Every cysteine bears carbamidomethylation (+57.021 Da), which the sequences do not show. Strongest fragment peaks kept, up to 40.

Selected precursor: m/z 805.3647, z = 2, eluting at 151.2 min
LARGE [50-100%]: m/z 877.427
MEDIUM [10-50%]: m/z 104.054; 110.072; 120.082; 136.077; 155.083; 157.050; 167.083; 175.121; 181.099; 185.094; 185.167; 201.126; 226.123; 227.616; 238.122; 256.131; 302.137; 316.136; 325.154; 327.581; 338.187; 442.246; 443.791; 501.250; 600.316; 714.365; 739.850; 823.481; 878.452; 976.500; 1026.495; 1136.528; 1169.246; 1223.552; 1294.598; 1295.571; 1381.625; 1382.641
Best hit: MPSASCVYNVYYR
Certainty: almost certain, 99%
Close rivals: none
PTMs: only the fixed ones | Elemental formula: C71H104N18O21S2 | Calculated monoisotopic mass: 1608.7065 Da | Source protein: Sortilin-related receptor (SORL1, Q92673) | Taxon: Homo sapiens | Order not fixed by the main ion series: none
Peak assignments: 104.054: Imm-M; 136.077: Imm-Y; 167.083: internal-PS-H2O; 175.121: y1; 185.094: internal-PS; 238.122: internal-PSA-H2O; 256.131: internal-PSA; 316.136: b3; 338.187: y2; 501.250: y3; 600.316: y4; 714.365: y5; 739.850: y12 2+; 877.427: y6; 976.500: y7; 1136.528: y8; 1223.552: y9; 1294.598: y10; 1381.625: y11

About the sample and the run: The sample is from Homo sapiens. Sample conditions: material: cell line. Proteins were proteolysed with trypsin. Peptides were fragmented with HCD.